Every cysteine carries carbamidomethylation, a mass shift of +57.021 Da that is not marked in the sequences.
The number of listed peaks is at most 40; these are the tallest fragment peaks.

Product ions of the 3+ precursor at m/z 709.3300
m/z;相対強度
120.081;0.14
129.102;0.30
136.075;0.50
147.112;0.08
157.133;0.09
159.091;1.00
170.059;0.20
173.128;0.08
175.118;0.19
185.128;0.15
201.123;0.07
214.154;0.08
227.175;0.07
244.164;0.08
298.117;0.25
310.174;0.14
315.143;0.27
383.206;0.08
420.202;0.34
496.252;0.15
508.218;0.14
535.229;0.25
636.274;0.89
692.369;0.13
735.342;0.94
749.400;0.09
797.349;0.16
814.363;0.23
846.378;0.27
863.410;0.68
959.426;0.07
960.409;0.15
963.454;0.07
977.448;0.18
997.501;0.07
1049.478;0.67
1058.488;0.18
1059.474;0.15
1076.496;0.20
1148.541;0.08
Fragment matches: 175.118 -> y1 +R | 420.202 -> y3 +MN | 535.229 -> y4 +D | 636.274 -> y5 +T | 735.342 -> y6 +V | 863.410 -> y7 +Q | 1049.478 -> y8 +W | 1148.541 -> y9 +V | 814.363 -> b8 | 1076.496 -> b10 +YV | 846.378 -> y7-NH3 | 496.252 -> b5-H2O | 797.349 -> b8-NH3 | 959.426 -> b9-H2O | 960.409 -> b9-NH3 | 1058.488 -> b10-H2O | 1059.474 -> b10-NH3 | 214.154 -> a2 | 157.133 -> int IA-CO | 173.128 -> int VT-CO | 185.128 -> int IA | 201.123 -> int VT | 315.143 -> int WQ | 136.075 -> imm Y | 159.091 -> imm W
Plausible peptides:
  QIANSQDGYVWQVTDMNR isolated at M+1 (90%)
Modified residues: none; Share of listed intensity explained: 79%; Bonds covered: 9 of 17; Protein: RNA-binding protein RO60 (RO60, P10155); Residues: 15-32; Species: Homo sapiens

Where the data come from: Source organism: Homo sapiens. Proteolysis: trypsin. Ions fragmented via HCD.